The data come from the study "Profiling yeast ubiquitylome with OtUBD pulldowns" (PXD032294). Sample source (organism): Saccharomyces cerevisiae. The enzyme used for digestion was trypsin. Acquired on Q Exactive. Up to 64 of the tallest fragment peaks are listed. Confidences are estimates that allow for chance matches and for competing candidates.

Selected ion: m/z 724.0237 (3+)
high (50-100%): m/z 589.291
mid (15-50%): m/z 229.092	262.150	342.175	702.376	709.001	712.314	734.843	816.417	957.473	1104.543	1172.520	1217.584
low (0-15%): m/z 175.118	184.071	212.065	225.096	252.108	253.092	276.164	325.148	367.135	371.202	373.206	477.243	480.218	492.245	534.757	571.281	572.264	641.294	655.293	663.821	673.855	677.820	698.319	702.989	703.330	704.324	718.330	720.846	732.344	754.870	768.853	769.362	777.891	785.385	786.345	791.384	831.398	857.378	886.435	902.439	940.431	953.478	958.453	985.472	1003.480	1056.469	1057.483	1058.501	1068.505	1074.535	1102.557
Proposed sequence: no reliable match
Measured neutral mass: 2169.049 Da